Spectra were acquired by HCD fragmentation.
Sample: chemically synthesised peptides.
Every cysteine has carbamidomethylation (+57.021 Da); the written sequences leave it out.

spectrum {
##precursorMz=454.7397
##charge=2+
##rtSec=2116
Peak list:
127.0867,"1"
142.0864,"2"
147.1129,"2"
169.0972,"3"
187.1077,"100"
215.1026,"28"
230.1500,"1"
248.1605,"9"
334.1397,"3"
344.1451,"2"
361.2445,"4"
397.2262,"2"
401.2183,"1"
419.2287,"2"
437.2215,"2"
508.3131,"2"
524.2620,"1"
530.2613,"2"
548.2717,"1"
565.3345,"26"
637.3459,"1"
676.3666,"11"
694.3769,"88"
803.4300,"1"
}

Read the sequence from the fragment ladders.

The precursor ion at m/z 454.7397 carries charge 2+, so its neutral mass is 907.465 Da.

Take water plus a proton (19.018) as the start and read the y series from the C-terminus:
y1 147.1129: +128.0951 = K
y2 248.1605: +101.0476 = T
y3 361.2445: +113.0840 = L/I
y4 508.3131: +147.0686 = F
y5 565.3345: +57.0214 = G
y6 694.3769: +129.0424 = E
MH+ - last y ion: 214.10 = a gap consistent with D + V

Reading from the N-terminal end, the b series starts at a proton (1.007):
b2 215.1026: +214.0953 = a gap consistent with D + V
b3 344.1451: +129.0425 = E

Reading, N- to C-terminus: (214.0953 Da)EGFLTK (unresolved stretches are given as masses). Mass does not tell L from I, so L stands for either.

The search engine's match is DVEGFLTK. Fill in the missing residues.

The gap of 214.0953 is DV, calculated 214.095.
Whole peptide: calculated 907.465 Da, measured 907.465.

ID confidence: 99%
What each peak is:
147.1129 → y1
187.1077 → a2
215.1026 → b2
230.1500 → y2-H2O
248.1605 → y2
334.1397 → internal EGF
344.1451 → b3
361.2445 → y3
397.2262 → y7++
419.2287 → internal GFLT
508.3131 → y4
565.3345 → y5
676.3666 → y6-H2O
694.3769 → y6